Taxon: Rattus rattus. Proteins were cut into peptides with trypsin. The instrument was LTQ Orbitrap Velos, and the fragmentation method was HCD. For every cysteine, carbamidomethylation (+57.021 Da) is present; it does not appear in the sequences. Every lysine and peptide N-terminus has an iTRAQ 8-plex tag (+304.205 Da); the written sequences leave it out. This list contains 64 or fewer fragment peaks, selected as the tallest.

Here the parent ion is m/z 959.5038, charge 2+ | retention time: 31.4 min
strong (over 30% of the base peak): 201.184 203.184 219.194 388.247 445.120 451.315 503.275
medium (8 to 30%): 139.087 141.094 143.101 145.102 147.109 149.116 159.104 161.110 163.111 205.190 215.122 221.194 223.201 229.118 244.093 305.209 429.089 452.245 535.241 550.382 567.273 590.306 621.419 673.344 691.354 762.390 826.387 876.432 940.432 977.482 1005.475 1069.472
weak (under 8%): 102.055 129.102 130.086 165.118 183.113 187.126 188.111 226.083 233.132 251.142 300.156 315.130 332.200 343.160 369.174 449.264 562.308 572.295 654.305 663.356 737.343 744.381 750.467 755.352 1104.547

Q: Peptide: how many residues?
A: Length: 12 residues.

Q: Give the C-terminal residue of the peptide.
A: Lysine [K].

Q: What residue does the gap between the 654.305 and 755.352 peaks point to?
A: They sit 101.047 apart, and that matches threonine (T) (residue mass 101.048).

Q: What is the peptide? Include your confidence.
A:
#1 M(ox)DSTANEVEAVK (0.99)

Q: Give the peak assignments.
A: 102.055 = imm(E); 305.209 = cleaved tag; 451.315 = y1; 452.245 = b1; 503.275 = b2-CH4SO; 550.382 = y2; 567.273 = b2; 590.306 = b3-CH4SO; 621.419 = y3; 654.305 = b3; 691.354 = b4-CH4SO; 737.343 = b4-H2O; 750.467 = y4; 755.352 = b4; 762.390 = b5-CH4SO; 826.387 = b5; 876.432 = b6-CH4SO; 940.432 = b6; 1005.475 = b7-CH4SO; 1069.472 = b7; 1104.547 = b8-CH4SO

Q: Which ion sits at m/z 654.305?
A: The peak at m/z 654.305 is the ion b3, which here means the first 3 residues (MDS), charge 1+.